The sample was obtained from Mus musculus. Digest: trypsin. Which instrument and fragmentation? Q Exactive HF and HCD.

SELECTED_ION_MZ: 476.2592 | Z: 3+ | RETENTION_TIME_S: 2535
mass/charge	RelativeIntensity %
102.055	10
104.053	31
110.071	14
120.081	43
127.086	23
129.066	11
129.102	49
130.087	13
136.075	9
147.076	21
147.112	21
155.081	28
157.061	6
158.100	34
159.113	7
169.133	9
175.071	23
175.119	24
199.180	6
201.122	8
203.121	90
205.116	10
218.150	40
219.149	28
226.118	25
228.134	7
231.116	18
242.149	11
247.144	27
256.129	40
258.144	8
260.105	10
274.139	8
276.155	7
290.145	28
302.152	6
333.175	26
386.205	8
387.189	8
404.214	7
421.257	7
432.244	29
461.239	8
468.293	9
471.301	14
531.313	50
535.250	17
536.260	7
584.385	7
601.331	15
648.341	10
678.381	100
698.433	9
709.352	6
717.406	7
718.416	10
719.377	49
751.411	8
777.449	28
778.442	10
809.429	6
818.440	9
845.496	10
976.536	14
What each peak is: 129.102 -> y1-18; 120.081 -> imm. F; 104.053 -> imm. M; 155.081 -> b2; 226.118 -> b3; 127.086 -> a2; 147.112 -> y1; 601.331 -> y10^2; 976.536 -> y8; 471.301 -> y4; 130.087 -> y1-17; 845.496 -> y7; 698.433 -> y6; 584.385 -> y5
Proposed sequence: GPAPQMFNLARPK
Chance of being right: 0.99
Other candidates: none
Modifications: none | Elemental formula: C64H103N19O16S | Mass error: +0.5 ppm | Matched intensity: 24% | Measured neutral mass: 1425.756 Da | Order not fixed by the main ion series: G1-P2, P4-Q5, A10-P12
Another precursor seems to contribute: SSVFVVDAK, 2+, precursor 476.26. Ions: 175.071 -> b2; 218.150 -> y2; 274.139 -> b3; 333.175 -> y3; 432.244 -> y4; 531.313 -> y5; 678.381 -> y6; 777.449 -> y7